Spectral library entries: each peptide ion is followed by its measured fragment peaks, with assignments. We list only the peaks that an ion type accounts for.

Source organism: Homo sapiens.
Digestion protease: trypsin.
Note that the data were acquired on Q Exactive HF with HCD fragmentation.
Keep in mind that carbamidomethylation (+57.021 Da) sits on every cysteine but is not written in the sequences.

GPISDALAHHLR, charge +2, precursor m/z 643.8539
110.07 Th, 0.24 (immonium H);
127.09 Th, 0.64 (a2);
155.08 Th, 1.00 (b2);
175.12 Th, 0.33 (y1);
240.17 Th, 0.15 (a3);
268.17 Th, 0.10 (b3);
288.20 Th, 0.14 (y2);
425.26 Th, 0.18 (y3);
510.28 Th, 0.09 (y9^2);
633.36 Th, 0.32 (y5);
746.44 Th, 0.19 (y6);
817.48 Th, 0.35 (y7);
932.51 Th, 0.21 (y8);
1019.54 Th, 0.59 (y9);
1132.63 Th, 0.13 (y10)
Reliability: 99%